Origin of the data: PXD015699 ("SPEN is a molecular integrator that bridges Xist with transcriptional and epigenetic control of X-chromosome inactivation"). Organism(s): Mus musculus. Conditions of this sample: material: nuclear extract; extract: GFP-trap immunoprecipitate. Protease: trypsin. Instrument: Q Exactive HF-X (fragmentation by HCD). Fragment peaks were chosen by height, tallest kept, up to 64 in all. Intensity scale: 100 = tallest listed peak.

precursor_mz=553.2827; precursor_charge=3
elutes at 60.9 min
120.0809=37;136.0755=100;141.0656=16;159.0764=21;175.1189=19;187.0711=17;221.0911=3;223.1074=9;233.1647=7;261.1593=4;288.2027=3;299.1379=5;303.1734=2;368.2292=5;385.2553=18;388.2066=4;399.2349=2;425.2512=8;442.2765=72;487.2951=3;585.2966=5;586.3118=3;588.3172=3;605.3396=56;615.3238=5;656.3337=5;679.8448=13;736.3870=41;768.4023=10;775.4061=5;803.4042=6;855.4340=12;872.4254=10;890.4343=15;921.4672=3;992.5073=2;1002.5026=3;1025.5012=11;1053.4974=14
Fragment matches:
mz,ion
175.1189,y1 +R
288.2027,y2 +L
385.2553,y3 +P
442.2765,y4 +G
605.3396,y5 +Y
303.1734,y5²⁺
768.4023,y6 +Y
855.4340,y7 +S
1002.5026,y8 +F
615.3238,y10²⁺ +RA
679.8448,y11²⁺ +E
736.3870,y12²⁺ +L
187.0711,b2 +GE
585.2966,b5 +LER
656.3337,b6 +A
803.4042,b7 +F
890.4343,b8 +S
1053.4974,b9 +Y
368.2292,y3-NH3
425.2512,y4-NH3
588.3172,y5-NH3
872.4254,b8-H2O
159.0764,a2
775.4061,a7
1025.5012,a9
221.0911,int(YG)
399.2349,int(LER)
120.0809,immonium F
136.0755,immonium Y
ID: GELERAFSYYGPLR, 99%
Theoretical neutral mass: 1656.8260 Da
Mass error: +0.2 ppm
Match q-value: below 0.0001
Precursor neutral mass: 1656.826 Da